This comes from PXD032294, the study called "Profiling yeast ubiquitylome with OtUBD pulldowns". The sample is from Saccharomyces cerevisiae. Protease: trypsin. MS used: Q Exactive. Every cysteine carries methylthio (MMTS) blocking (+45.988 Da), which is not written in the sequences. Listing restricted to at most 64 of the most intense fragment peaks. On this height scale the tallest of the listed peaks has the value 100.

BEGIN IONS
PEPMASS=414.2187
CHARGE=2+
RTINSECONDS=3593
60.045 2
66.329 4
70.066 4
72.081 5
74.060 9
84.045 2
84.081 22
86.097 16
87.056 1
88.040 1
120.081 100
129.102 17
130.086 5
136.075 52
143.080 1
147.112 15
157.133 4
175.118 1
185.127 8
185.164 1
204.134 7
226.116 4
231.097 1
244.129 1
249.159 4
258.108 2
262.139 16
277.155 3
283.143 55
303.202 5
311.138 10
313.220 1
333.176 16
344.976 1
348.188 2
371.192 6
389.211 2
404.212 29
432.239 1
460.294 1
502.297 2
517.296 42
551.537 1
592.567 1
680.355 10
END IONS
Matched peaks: 147.112 y1 +K, 262.139 y2 +D, 333.176 y3 +A, 404.212 y4 +A, 517.296 y5 +I, 680.355 y6 +Y, 311.138 b2 +FY, 129.102 y1-H2O, 130.086 y1-NH3, 244.129 y2-H2O, 283.143 a2, 143.080 int. AA, 157.133 int. IA-CO, 185.127 int. IA, 249.159 int. YI-CO, 258.108 int. AAD, 277.155 int. YI, 348.188 int. YIA, 371.192 int. IAAD, 84.081 imm K-NH3, 86.097 imm L/I, 88.040 imm D, 120.081 imm F, 136.075 imm Y
Hits:
* FYIAADK | 0.99
Modified residues: none
Elemental formula: C40H58N8O11
Precursor mass error: +0.4 ppm
Cleavages seen: 6 of 6
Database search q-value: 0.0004
Taxon: Saccharomyces cerevisiae
Neutral mass: 826.423 Da